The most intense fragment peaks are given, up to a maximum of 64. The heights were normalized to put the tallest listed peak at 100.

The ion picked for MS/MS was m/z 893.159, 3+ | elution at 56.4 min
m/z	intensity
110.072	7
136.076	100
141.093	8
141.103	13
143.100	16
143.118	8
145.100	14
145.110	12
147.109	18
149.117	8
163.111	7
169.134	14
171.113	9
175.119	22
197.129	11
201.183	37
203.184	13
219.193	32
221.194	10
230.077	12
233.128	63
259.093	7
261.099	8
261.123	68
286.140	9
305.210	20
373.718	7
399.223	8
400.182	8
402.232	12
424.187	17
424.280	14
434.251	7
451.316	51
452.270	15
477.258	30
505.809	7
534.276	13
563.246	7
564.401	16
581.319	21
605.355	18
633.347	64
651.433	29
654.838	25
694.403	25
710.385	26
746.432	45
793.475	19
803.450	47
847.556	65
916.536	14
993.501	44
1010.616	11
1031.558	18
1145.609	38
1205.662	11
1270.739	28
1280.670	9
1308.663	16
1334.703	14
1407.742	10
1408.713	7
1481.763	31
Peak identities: 451.316 y1 | 564.401 y2 | 651.433 y3 | 847.556 y5 | 424.280 y5++ | 1010.616 y6 | 505.809 y6++ | 1270.739 y8 | 477.258 b2 | 534.276 b3 | 633.347 b4 | 746.432 b5 | 803.450 b6 | 916.536 b7 | 1031.558 b8 | 1145.609 b9 | 1308.663 b10 | 1407.742 b11 | 605.355 a4 | 1280.670 a10 | 143.118 IG-CO internal | 169.134 VP-CO internal | 171.113 IG internal | 197.129 VP internal | 230.077 DN internal | 233.128 PY-CO internal | 261.123 PY internal | 286.140 GID internal | 399.223 IGID internal | 400.182 GIDN internal | 424.187 PYY internal | 136.076 immonium Y | 305.210 whole tag
Top hit: [iTRAQ8plex]-GDGVIGIDNYVPYYPVSLK[iTRAQ8plex] (prob. 99%)
Modified residues: an iTRAQ 8-plex tag on the N-terminus and an iTRAQ 8-plex tag on K19
Source protein: NAD-dependent epimerase/dehydratase domain-containing protein (PCOR1329_LOCUS20846, A0ABN9RHW3)
Precursor neutral mass: 2676.455 Da
Stretches of unproven order: G1-D2, P12-Y13, P15-V16

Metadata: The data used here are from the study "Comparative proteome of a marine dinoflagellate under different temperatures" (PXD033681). The specimen is from Prorocentrum donghaiense. Sample details: material: cells; medium: K medium in filtered seawater (30 psu); itraq mix: 19, 22, 25 and 28 °C, two biological replicates each. Peptides were produced with trypsin as the protease. Peptides were fragmented with HCD and the spectra were recorded on Q Exactive.